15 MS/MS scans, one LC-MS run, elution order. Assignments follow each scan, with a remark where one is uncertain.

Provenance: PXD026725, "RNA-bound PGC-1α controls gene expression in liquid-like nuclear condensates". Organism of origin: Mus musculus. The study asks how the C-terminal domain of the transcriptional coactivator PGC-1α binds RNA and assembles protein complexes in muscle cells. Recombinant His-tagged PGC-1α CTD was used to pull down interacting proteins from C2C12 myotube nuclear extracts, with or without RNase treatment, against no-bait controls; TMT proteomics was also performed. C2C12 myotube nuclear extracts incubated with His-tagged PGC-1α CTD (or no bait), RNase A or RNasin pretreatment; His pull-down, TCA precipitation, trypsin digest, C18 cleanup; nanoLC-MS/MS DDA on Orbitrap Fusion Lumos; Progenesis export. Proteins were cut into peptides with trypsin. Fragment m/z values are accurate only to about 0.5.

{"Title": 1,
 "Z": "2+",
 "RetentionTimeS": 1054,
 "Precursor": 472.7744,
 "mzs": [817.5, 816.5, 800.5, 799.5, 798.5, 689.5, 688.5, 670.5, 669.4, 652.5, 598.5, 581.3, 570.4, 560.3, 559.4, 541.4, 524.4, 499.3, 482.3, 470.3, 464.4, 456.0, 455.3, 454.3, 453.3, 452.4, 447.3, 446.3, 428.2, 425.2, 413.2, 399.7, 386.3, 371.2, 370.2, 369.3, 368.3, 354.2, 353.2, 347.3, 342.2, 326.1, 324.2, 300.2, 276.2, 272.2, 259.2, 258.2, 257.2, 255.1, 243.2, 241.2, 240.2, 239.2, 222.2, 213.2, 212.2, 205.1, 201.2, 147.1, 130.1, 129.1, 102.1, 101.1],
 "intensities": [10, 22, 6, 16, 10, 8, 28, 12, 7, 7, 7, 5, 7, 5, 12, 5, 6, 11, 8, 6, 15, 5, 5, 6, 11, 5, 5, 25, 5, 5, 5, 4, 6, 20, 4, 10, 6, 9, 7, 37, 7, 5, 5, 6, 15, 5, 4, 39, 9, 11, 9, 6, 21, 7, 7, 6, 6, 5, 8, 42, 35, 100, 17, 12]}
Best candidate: KQEIVAEK
Match confidence: secure
Close rivals: nothing close
PTMs: none | Backbone bonds with an ion: 7 of 7 | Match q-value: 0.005 | Source protein: Coronin-1C (Coro1c, Q9WUM4) | Position in protein: 205-212 | Species: Mus musculus
Peak identities: {"a1": 101.1, "y1-H2O": 129.1, "y1": 147.1, "b2-H2O": 239.2, "b2-NH3": 240.2, "b2": 257.2, "y2-H2O": 258.2, "y2": 276.2, "y3": 347.3, "b3-H2O": 368.3, "b3-NH3": 369.3, "b3": 386.3, "y4-H2O": 428.2, "y4": 446.3, "y4+i": 447.3, "b4-NH3": 482.3, "b4": 499.3, "y5-H2O": 541.4, "y5": 559.4, "y5+i": 560.3, "a5": 570.4, "b5-NH3": 581.3, "b5": 598.5, "b6-NH3": 652.5, "b6": 669.4, "y6-H2O": 670.5, "y6": 688.5, "y6+i": 689.5, "b7": 798.5, "y7-NH3": 799.5, "y7-NH3+i": 800.5, "y7": 816.5, "y7+i": 817.5}

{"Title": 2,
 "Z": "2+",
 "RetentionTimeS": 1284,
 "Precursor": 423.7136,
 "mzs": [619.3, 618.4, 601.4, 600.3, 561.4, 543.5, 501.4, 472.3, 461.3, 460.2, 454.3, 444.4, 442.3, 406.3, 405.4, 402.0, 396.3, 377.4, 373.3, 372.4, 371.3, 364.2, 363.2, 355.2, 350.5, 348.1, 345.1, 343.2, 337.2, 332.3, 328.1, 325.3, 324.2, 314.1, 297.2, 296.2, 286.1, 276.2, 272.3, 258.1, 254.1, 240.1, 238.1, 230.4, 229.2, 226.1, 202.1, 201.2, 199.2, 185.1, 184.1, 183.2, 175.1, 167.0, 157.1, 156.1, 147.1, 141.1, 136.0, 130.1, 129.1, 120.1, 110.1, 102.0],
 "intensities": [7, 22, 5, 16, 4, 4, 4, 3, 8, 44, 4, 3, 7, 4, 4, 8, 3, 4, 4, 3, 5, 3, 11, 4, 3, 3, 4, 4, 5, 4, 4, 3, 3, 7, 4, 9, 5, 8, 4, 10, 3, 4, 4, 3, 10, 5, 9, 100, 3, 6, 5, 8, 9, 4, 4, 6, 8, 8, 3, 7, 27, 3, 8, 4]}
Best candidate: DLGTPSEK
Match confidence: probable
Close rivals: nothing close
PTMs: none | Backbone bonds with an ion: 6 of 7 | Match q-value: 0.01 | Source protein: Cyclin-dependent kinase 11B (Cdk11b, P24788) | Position in protein: 642-649 | Species: Mus musculus
Peak identities: {"y1-H2O": 129.1, "y1": 147.1, "a2": 201.2, "b2": 229.2, "a3 or y2-H2O": 258.1, "y2": 276.2, "b3": 286.1, "y3": 363.2, "y3+i": 364.2, "y4-H2O": 442.3, "y4": 460.2, "y4+i": 461.3, "y5": 561.4, "y6-H2O": 600.3, "y6": 618.4, "y6+i": 619.3}

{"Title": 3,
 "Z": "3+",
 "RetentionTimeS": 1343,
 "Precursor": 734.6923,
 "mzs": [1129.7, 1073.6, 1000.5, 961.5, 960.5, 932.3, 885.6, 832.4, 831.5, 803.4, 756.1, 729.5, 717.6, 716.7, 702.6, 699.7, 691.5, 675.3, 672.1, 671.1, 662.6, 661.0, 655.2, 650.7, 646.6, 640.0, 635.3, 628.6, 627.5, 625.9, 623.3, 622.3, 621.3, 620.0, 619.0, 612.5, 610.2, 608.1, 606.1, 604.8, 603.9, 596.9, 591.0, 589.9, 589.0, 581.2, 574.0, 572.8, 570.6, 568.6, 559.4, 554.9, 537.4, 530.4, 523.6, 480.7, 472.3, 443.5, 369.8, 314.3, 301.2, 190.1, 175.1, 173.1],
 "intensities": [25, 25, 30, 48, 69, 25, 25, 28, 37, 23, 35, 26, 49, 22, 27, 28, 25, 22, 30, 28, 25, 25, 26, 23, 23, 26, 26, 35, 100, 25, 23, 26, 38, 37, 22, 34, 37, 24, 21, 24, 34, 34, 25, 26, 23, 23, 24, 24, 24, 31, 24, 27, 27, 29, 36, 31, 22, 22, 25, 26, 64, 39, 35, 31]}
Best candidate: not identified

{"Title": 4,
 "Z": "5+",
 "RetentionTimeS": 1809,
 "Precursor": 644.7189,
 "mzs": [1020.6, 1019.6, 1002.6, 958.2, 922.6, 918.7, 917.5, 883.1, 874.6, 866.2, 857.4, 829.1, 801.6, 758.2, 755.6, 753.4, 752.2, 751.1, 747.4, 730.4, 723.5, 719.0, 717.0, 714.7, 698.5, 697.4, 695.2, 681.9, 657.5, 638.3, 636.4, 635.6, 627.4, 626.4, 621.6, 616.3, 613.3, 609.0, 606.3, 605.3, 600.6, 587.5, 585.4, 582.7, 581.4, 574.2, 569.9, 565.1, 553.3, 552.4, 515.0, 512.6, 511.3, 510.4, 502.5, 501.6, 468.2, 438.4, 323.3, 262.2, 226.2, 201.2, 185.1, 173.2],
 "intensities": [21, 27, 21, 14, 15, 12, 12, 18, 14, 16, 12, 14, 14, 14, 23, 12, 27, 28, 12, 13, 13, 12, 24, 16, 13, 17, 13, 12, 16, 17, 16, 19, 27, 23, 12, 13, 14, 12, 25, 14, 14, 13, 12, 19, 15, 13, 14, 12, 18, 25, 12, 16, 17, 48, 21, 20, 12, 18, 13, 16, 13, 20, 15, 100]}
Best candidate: unknown

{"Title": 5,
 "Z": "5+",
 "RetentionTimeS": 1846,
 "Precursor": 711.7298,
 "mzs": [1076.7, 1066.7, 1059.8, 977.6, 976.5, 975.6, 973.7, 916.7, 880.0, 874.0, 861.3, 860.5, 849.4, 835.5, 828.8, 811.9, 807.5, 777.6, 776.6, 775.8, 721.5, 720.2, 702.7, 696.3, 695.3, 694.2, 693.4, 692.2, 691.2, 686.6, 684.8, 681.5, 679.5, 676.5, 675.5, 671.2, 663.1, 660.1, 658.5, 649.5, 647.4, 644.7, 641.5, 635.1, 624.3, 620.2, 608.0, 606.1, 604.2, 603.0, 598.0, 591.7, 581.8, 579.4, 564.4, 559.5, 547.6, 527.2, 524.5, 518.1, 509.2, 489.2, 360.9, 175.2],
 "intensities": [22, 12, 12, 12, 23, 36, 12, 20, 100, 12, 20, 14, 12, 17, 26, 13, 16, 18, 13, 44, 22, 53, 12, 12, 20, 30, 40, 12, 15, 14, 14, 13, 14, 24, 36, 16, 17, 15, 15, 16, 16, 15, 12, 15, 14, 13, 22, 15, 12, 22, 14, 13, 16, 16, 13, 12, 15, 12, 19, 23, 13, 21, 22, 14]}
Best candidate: not identified

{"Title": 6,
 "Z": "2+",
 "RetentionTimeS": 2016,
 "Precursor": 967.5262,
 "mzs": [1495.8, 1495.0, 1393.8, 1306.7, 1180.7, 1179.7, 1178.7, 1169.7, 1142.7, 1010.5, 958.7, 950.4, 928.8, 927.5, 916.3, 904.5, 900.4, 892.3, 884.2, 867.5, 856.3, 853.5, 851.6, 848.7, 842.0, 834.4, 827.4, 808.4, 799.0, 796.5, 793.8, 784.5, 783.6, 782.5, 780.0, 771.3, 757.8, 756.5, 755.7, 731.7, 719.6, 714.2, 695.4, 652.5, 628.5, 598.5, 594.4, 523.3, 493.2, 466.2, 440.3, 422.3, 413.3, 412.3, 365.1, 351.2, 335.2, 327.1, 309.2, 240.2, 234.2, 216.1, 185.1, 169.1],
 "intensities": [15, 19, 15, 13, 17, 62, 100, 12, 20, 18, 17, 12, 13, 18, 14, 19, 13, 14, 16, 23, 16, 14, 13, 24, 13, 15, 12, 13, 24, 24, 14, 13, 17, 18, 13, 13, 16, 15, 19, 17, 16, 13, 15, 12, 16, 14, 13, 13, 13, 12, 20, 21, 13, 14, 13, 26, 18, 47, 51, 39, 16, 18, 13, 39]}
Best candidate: none found

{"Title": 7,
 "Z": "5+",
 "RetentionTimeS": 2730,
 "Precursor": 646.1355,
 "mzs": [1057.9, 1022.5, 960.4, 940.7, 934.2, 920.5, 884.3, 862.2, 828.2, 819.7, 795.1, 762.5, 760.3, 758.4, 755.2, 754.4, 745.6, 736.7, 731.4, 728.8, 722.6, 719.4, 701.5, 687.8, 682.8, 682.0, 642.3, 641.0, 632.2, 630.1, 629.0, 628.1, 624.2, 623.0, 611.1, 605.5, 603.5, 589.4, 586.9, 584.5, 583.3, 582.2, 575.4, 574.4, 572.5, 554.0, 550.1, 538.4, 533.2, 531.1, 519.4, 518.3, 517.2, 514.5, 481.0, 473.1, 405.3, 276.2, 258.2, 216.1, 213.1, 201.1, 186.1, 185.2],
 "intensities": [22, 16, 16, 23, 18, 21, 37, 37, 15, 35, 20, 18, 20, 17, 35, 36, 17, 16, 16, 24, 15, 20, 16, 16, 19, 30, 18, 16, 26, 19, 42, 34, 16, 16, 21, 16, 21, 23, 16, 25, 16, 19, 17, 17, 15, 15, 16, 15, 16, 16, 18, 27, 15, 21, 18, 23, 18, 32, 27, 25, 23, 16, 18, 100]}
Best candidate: unassigned

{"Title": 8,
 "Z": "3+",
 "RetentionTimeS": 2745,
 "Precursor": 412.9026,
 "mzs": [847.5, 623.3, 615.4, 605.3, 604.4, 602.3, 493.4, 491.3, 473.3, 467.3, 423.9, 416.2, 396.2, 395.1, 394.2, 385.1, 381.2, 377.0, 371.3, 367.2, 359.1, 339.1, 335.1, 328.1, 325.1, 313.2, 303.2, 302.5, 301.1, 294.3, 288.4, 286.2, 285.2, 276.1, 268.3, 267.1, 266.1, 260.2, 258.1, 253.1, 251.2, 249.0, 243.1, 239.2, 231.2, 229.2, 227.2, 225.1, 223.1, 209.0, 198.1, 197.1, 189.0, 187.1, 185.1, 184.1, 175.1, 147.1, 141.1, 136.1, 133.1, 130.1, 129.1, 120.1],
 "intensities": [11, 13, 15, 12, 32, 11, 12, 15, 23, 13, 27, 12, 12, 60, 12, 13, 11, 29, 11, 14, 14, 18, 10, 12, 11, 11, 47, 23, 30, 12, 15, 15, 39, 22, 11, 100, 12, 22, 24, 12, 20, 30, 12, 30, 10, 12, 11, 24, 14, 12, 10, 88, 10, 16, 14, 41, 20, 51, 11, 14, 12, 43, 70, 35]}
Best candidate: unidentified

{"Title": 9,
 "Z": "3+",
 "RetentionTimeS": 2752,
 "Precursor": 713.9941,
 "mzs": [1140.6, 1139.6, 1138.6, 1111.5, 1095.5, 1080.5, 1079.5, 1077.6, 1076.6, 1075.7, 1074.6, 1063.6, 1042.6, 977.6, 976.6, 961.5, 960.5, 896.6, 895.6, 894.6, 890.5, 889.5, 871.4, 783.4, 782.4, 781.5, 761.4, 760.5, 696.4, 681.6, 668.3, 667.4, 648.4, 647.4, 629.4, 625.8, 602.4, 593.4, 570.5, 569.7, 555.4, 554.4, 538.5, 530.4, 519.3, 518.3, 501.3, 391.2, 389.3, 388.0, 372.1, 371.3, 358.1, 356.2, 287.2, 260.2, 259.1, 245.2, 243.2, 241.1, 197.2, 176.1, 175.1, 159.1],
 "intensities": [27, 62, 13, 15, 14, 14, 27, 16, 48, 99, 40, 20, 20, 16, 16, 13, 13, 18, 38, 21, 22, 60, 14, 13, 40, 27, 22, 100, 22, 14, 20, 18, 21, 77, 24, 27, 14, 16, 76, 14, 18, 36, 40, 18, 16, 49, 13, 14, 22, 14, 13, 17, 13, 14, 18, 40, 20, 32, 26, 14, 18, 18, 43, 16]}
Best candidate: unidentified

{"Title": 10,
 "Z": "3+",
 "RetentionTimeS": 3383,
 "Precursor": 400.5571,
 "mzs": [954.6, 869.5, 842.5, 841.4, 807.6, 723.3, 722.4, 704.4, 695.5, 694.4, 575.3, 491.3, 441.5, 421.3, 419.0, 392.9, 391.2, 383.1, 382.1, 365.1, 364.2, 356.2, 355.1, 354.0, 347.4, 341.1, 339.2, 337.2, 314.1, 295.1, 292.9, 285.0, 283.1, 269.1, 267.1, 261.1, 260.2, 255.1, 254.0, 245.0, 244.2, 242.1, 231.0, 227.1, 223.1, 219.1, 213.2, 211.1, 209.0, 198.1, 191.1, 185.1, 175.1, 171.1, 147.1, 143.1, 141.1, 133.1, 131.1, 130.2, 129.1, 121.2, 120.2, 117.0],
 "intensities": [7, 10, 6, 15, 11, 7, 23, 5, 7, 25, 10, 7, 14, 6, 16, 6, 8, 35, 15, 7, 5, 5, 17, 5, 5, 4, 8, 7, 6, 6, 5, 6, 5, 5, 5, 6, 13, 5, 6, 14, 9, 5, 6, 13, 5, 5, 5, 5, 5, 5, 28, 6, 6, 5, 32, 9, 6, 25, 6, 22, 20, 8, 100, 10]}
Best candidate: AFSRFPSFLK
Match confidence: outside chance
Close rivals: nothing close
Peak identities: {"immonium F": 120.2, "y1-H2O": 129.1, "y1-NH3": 130.2, "y1": 147.1, "a2": 191.1, "b2": 219.1, "y2": 260.2, "y8(2+)": 491.3}

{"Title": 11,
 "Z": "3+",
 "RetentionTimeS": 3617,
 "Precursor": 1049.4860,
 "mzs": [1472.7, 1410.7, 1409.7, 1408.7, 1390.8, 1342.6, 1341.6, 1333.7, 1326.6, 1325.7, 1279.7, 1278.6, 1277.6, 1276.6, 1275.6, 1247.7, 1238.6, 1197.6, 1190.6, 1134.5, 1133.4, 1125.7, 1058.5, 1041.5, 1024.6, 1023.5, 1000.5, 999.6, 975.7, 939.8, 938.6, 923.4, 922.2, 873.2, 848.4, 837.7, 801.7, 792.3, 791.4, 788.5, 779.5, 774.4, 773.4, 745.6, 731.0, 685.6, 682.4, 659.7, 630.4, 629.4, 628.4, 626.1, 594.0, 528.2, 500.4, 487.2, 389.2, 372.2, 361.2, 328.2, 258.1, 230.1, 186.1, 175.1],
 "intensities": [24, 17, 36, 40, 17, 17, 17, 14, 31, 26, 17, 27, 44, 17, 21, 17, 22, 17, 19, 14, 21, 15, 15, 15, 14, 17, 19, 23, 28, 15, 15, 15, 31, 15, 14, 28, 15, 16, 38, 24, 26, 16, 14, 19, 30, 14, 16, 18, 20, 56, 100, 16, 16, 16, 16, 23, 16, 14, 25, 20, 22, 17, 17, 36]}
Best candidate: no reliable match

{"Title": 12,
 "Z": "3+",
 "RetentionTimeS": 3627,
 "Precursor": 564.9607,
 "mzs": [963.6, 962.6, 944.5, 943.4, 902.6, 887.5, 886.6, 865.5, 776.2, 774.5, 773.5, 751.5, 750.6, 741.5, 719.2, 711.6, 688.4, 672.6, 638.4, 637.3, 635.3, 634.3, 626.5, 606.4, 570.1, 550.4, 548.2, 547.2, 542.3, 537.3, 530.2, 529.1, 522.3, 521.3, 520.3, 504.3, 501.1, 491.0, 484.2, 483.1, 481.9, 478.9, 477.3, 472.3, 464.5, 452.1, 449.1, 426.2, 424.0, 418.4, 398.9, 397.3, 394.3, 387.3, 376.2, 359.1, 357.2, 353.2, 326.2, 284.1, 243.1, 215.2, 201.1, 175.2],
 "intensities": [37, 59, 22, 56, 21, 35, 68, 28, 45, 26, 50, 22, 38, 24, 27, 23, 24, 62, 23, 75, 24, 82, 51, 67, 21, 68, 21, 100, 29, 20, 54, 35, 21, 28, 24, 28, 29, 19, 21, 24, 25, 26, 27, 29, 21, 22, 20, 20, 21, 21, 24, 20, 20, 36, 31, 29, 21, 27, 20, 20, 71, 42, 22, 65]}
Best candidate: no reliable match

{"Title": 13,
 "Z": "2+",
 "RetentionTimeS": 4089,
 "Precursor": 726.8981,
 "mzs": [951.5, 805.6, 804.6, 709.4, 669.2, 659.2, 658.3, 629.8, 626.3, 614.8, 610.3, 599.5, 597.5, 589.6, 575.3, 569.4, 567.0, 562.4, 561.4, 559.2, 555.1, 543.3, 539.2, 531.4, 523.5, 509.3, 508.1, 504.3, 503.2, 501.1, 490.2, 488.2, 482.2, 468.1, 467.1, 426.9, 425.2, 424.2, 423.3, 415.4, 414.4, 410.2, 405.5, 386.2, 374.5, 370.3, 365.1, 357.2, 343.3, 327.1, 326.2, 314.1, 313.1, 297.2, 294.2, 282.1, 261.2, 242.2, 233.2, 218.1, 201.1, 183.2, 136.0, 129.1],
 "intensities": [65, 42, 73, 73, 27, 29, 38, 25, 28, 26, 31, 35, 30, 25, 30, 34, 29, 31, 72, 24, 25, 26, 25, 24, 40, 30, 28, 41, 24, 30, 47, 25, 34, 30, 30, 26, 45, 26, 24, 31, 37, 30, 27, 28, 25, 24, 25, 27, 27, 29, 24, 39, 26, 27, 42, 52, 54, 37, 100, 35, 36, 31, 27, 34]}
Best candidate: unknown

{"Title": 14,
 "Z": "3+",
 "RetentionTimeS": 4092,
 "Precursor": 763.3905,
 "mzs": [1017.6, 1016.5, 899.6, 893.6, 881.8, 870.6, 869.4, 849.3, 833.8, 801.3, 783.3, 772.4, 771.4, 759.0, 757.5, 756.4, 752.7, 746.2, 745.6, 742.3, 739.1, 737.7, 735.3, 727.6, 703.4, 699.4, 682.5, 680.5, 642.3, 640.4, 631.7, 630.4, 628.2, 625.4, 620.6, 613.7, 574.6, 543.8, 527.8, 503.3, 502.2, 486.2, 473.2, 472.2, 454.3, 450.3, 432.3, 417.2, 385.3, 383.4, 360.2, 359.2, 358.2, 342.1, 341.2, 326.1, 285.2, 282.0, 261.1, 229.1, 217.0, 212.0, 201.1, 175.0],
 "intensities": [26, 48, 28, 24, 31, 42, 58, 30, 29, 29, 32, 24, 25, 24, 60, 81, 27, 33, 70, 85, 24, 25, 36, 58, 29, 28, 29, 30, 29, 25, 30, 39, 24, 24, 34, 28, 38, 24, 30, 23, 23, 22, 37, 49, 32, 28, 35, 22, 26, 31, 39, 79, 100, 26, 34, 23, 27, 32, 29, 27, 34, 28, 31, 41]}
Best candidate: not identified

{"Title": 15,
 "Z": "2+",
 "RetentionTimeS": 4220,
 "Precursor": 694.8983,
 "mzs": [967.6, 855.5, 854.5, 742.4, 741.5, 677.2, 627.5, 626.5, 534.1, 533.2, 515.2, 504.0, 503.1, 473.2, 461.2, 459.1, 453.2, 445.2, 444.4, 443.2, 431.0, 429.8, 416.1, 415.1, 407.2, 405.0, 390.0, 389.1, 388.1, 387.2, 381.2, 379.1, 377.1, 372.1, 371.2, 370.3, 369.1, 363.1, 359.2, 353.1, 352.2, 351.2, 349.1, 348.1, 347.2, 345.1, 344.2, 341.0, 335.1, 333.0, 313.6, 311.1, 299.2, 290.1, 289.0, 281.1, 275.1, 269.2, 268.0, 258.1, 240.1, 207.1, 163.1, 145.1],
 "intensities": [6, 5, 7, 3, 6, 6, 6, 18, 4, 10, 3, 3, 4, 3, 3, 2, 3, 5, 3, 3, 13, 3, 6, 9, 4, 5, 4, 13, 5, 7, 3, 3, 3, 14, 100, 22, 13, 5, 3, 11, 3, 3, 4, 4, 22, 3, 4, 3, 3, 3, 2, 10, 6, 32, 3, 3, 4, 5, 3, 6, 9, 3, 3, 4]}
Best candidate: unknown